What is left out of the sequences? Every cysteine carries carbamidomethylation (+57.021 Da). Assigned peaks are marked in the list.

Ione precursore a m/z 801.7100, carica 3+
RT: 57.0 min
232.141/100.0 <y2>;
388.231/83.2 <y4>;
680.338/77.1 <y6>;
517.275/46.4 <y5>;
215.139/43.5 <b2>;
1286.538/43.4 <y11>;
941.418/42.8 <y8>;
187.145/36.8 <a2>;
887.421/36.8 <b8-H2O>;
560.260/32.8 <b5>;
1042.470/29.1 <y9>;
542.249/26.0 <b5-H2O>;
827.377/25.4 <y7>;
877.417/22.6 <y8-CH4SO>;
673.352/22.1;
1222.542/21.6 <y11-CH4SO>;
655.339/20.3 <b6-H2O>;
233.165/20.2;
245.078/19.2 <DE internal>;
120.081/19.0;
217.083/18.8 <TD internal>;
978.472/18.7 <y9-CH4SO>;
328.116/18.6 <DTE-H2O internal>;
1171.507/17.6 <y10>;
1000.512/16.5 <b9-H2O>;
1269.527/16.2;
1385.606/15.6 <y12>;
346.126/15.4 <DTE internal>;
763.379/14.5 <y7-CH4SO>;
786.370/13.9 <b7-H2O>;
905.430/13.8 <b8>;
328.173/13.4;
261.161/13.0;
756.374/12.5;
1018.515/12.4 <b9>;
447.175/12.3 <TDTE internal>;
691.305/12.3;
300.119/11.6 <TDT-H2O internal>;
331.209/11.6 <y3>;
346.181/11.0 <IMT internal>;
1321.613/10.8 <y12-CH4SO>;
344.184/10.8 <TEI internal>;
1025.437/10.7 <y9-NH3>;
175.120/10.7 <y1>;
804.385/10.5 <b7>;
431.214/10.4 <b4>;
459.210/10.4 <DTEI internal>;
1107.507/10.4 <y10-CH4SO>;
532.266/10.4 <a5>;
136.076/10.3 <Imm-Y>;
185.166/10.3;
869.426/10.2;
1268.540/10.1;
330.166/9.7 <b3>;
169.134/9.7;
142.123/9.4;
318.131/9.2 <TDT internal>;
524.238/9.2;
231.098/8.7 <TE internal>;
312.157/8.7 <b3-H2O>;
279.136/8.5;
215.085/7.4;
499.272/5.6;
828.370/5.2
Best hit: LTDTEIMTLVDETNM[Oxidation]YEGVGR, probability 99%
Precursor mass error: +4.2 ppm; Bond coverage: 18 of 20; From protein: Prefoldin subunit 1 (PFDN1, O60925); Position in protein: 46-66; Observed mass: 2402.108 Da; Residues the ladder does not order: L1-T2, I6-M7

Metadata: Sample: Homo sapiens. Dissociation method: HCD.